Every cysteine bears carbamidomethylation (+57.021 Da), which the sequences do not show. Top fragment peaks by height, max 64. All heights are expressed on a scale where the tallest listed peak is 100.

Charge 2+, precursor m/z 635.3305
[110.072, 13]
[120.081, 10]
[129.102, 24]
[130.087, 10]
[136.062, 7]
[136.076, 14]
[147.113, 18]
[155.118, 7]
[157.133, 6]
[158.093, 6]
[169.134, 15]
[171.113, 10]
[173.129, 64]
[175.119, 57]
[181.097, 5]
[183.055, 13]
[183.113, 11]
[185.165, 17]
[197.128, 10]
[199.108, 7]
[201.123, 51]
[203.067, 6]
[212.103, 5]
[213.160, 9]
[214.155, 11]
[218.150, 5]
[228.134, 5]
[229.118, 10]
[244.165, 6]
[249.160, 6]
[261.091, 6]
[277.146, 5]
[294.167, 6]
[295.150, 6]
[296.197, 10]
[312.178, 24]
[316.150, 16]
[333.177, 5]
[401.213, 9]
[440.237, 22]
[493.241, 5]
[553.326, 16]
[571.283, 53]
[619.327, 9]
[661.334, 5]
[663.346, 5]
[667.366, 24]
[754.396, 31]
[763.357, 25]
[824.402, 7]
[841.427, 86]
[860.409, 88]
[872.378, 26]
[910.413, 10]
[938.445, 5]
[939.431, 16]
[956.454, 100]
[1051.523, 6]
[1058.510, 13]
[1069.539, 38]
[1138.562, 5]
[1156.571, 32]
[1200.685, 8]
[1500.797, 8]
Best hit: LSLDSSNLQHR
Assignment confidence: very strong
Also possible: nothing close
PTMs: none; Molecular formula: C52H88N18O19; Theoretical neutral mass: 1268.6473 Da; Matched intensity: 58%; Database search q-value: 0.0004; Order not fixed by the main ion series: none
Annotation:
m/z 110.07: Imm-H
m/z 158.09: y1-NH3
m/z 173.13: a2
m/z 175.12: y1
m/z 183.11: b2-H2O
m/z 201.12: b2
m/z 203.07: internal-DS
m/z 228.13: internal-NL
m/z 229.12: internal-LD
m/z 294.17: y2-H2O
m/z 295.15: y2-NH3
m/z 296.20: b3-H2O
m/z 312.18: y2
m/z 316.15: internal-SLD
m/z 440.24: y3
m/z 553.33: y4
m/z 667.37: y5
m/z 754.40: y6
m/z 824.40: y7-NH3
m/z 841.43: y7
m/z 938.45: y8-H2O
m/z 939.43: y8-NH3
m/z 956.45: y8
m/z 1051.52: y9-H2O
m/z 1069.54: y9
m/z 1138.56: y10-H2O
m/z 1156.57: y10

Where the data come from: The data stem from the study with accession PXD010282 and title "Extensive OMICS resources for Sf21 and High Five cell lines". Species in the dataset: Spodoptera frugiperda and Trichoplusia ni. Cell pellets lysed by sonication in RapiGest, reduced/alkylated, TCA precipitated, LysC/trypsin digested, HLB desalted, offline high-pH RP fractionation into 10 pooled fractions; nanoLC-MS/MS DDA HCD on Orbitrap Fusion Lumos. Conditions of this sample: strain: Sf21; material: cells; extract: tryptic peptides, high pH reversed-phase prefractionated; method: MaxQuant Andromeda peak list, HCD FTMS. The peptides come from proteins digested with trypsin. These are deconvoluted peaks, so an ion of higher charge, the precursor included, can appear at its 1+ m/z.